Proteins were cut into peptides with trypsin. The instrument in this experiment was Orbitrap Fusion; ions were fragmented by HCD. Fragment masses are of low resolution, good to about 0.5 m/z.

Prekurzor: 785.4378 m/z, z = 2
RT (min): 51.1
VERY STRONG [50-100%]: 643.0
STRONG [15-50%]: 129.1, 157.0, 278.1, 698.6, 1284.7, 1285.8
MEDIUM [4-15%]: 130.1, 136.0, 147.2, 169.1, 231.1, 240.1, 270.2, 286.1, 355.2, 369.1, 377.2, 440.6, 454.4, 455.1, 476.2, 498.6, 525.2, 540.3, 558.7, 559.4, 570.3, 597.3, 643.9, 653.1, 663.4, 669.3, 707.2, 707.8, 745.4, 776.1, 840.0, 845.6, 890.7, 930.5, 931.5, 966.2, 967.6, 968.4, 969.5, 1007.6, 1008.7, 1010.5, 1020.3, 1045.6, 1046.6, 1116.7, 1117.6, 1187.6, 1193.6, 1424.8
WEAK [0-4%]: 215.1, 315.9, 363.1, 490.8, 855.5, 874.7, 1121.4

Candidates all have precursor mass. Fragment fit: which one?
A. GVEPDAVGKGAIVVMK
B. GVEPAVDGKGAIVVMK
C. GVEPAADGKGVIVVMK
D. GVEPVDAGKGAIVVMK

The answer is C. Matched b and y ions stand at 15 for A, 17 for B, 20 for C and 14 for D.

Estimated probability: 0.99
Fragment ions:
* 129.1 = a2
* 147.2 = y1
* 157.0 = b2
* 278.1 = y2
* 286.1 = b3
* 355.2 = a4
* 377.2 = y3
* 454.4 = b5
* 476.2 = y4
* 525.2 = b6
* 643.0 = y13 2+
* 669.3 = a8
* 698.6 = y14-H2O 2+
* 745.4 = y7
* 855.5 = y8-H2O
* 930.5 = y9
* 931.5 = y9 iso1
* 1045.6 = y10
* 1046.6 = y10 iso1
* 1116.7 = y11
* 1117.6 = y11 iso1
* 1187.6 = y12
* 1193.6 = b13
* 1284.7 = y13